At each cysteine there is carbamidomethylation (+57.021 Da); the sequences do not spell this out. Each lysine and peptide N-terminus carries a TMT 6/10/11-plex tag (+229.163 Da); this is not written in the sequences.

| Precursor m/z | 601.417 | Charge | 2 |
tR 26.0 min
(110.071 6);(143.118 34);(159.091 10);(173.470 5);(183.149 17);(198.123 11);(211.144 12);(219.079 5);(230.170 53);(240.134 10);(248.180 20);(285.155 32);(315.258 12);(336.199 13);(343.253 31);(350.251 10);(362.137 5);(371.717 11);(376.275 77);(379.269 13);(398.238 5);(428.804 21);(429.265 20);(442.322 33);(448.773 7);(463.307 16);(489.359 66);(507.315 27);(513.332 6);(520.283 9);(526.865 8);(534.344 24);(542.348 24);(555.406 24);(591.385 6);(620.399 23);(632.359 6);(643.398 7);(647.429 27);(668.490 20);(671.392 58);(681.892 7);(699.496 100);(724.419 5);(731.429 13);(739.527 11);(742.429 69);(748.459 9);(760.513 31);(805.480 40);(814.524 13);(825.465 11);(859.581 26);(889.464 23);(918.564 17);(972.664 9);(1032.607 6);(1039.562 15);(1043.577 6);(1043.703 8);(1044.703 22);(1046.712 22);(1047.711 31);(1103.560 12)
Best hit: LVILASK
Probability: 50%
Lower-ranked matches: LVLLASK (confidence 50%)
Measured neutral mass: 1200.819 Da
Peaks accounted for (top candidate):
(110.071 6) [?];(143.118 34) [?];(159.091 10) [?];(173.470 5) [?];(183.149 17) [?];(198.123 11) [?];(211.144 12) [?];(219.079 5) [?];(230.170 53) [intact tag];(240.134 10) [?];(248.180 20) [?];(285.155 32) [?];(315.258 12) [a1+];(336.199 13) [?];(343.253 31) [b1+];(350.251 10) [?];(362.137 5) [?];(371.717 11) [?];(376.275 77) [y1+];(379.269 13) [?];(398.238 5) [?];(428.804 21) [?];(429.265 20) [?];(442.322 33) [b2+];(448.773 7) [?];(463.307 16) [y2+];(489.359 66) [?];(507.315 27) [?];(513.332 6) [?];(520.283 9) [?];(526.865 8) [?];(534.344 24) [y3+];(542.348 24) [?];(555.406 24) [b3+];(591.385 6) [?];(620.399 23) [?];(632.359 6) [?];(643.398 7) [?];(647.429 27) [y4+];(668.490 20) [b4+];(671.392 58) [?];(681.892 7) [?];(699.496 100) [?];(724.419 5) [?];(731.429 13) [?];(739.527 11) [b5+];(742.429 69) [?];(748.459 9) [?];(760.513 31) [y5+];(805.480 40) [?];(814.524 13) [?];(825.465 11) [?];(859.581 26) [y6+];(889.464 23) [?];(918.564 17) [?];(972.664 9) [?];(1032.607 6) [?];(1039.562 15) [?];(1043.577 6) [?];(1043.703 8) [?];(1044.703 22) [?];(1046.712 22) [?];(1047.711 31) [?];(1103.560 12) [?]
Likely also present: AQLEAM(+15.99)VDPLIK (3+), giving b2+ 429.27, y2+ 489.36, b3+ 542.35, b4+ 671.39, y4+ 699.50, b5+ 742.43, y5+ 814.52, b6+ 889.46, b8+ 1103.56

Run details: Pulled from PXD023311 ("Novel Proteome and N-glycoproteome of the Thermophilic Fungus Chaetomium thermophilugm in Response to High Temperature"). Sample organism: Thermochaetoides thermophila. Sample conditions: strain: CGMCC 3.17990; material: mycelium; medium: CCM medium; time: 3 days growth; temperature: 30, 50 and 55 °C mixed in one TMT set; fraction: 18. The peptides come from proteins digested with trypsin. MS/MS on Q Exactive Plus, fragmentation by HCD.